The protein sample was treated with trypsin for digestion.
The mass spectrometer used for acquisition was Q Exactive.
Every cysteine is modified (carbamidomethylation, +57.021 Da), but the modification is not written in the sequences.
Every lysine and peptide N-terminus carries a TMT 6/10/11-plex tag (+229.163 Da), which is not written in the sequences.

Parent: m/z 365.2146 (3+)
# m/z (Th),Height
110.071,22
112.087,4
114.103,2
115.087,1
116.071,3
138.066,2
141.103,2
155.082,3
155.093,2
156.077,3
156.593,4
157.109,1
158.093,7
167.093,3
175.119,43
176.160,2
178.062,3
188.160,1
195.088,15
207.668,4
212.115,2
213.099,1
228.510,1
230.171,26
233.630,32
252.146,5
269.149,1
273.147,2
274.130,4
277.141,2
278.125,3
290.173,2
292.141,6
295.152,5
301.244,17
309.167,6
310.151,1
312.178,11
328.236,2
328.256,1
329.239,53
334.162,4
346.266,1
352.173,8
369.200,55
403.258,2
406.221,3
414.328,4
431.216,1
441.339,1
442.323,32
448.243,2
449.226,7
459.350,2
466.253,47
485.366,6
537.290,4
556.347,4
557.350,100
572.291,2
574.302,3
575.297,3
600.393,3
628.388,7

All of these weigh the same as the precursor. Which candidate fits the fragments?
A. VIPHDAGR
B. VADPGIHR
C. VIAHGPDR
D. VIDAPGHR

The peptide is VIDAPGHR (D).

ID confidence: near certain, 99%
Ion assignments: 175.119 [y1], 312.178 [y2], 156.593 [y2^2], 369.200 [y3], 466.253 [y4], 233.630 [y4^2], 537.290 [y5], 269.149 [y5^2], 329.239 [b1], 442.323 [b2], 557.350 [b3], 628.388 [b4], 157.109 [y1-H2O], 158.093 [y1-NH3], 295.152 [y2-NH3], 352.173 [y3-NH3], 448.243 [y4-H2O], 449.226 [y4-NH3], 301.244 [a1], 414.328 [a2], 600.393 [a4], 155.082 [internal-PG], 167.093 [internal-GH-CO], 195.088 [internal-GH], 292.141 [internal-PGH], 110.071 [Imm-H], 112.087 [Imm-R-NH3], 230.171 [whole tag]